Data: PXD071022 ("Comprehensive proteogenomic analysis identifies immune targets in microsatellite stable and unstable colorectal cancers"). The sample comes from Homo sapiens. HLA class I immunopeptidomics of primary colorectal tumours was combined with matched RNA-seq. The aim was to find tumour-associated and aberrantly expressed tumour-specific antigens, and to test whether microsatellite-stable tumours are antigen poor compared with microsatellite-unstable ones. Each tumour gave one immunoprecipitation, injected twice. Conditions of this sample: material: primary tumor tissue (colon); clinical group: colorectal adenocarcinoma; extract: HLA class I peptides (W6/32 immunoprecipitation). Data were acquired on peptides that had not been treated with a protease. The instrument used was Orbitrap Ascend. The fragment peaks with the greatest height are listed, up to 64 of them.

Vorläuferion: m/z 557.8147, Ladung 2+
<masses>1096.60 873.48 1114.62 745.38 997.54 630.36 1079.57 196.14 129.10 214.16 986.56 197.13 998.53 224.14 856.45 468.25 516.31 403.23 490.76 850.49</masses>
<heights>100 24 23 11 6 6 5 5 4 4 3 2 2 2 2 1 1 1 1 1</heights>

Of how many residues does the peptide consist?
The peptide is 9 residues long.

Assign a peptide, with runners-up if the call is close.
QIKDNLREV - 99%

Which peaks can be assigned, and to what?
403.23 [y3], 516.31 [y4], 630.36 [y5], 745.38 [y6], 873.48 [y7], 986.56 [y8], 997.54 [b8], 856.45 [y7-NH3], 224.14 [b2-H2O], 468.25 [b4-NH3], 850.49 [b7-H2O], 490.76 [b8-NH3²⁺], 214.16 [a2], 1114.62 [parent]